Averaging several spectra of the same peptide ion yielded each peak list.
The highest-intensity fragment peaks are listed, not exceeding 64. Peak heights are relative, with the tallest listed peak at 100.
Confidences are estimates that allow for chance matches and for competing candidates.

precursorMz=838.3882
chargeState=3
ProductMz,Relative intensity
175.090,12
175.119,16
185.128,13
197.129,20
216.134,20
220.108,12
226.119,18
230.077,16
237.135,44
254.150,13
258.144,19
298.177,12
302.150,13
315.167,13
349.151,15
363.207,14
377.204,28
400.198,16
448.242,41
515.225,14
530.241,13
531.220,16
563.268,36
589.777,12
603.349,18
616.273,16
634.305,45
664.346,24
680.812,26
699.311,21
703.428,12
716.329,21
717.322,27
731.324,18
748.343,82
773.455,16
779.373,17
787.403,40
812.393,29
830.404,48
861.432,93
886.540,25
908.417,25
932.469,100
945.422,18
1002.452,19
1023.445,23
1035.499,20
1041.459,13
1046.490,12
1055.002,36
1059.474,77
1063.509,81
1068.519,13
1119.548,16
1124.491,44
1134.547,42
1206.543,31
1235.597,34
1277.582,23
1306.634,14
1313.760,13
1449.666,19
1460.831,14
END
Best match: VHYDTTLN[Deamidated]GGFATAMALN[Deamidated]ADATEK
Posterior probability: 99%
Other contenders: none close
Modified residues: deamidation on N8 and deamidation on N18
Bonds covered: 15 of 23
Interpreted peaks: y3 377.204, y4 448.242, y5 563.268, y6 634.305, b2 237.135, b3 400.198, b4 515.225, b5 616.273, b6 717.322, b7 830.404, b9 1002.452, b10 1059.474, b10 2+ 530.241, b11 1206.543, b12 1277.582, b14 1449.666, y2-H2O 258.144, y7-H2O 731.324, y10-H2O 1046.490, b6-H2O 699.311, b7-H2O 812.393, b10-H2O 1041.459, b13-H2O 2+ 680.812, b14-H2O 2+ 716.329, AL internal 185.128, N[Deamidated]GG internal 230.077

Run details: organism=Escherichia coli. Peptide fragmentation: HCD.